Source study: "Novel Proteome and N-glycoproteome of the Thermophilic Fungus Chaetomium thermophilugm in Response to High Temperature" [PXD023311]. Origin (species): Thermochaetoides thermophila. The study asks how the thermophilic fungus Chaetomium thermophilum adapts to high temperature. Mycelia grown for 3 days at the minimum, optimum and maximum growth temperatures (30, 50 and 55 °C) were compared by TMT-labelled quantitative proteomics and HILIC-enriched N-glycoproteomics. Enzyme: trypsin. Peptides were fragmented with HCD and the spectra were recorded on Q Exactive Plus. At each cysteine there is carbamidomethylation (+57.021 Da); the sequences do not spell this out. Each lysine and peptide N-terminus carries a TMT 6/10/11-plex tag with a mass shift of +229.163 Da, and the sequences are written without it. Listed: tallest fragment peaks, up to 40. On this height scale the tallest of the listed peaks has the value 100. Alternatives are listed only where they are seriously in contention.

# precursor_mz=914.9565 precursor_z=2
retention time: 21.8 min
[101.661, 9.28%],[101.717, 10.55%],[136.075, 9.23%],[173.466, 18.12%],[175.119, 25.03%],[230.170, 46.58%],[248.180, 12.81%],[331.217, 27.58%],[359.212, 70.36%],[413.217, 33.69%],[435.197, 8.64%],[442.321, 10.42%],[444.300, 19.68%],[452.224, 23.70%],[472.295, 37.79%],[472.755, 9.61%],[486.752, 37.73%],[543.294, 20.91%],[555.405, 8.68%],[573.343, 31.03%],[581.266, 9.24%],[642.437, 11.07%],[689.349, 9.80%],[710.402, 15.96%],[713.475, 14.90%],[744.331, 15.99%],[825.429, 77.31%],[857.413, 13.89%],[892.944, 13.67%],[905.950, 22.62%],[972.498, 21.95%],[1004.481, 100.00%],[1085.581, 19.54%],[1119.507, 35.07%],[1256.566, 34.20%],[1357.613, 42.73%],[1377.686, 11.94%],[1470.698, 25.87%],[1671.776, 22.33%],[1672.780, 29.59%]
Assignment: EITHDFLYENYR 99%
Formula: C81[13C]4H122N19[15N]O25
Calculated mass: 1827.8995 Da
Bonds covered: 10 of 11
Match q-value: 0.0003
Source protein: Septin-type G domain-containing protein (CTHT_0011000, G0S0R8)
Location: 276-287
Protein's organism: Chaetomium thermophilum
Measured neutral mass: 1827.898 Da
Fragment assignments:
ion	m/z
y7	1004.481
b5	825.429
b1	359.212
tag ion	230.170
y10	1357.613
b2	472.295
b6++	486.752
y8	1119.507
y9	1256.566
b3	573.343
a1	331.217
y11	1470.698
y1	175.119
y3	452.224
precursor-H2O++	905.950
b6	972.498
b7++	543.294
a2	444.300
b7	1085.581
y5	744.331
b4	710.402
y6	857.413
b9	1377.686
b9++	689.349
y4	581.266
imm. Y	136.075
y3-NH3	435.197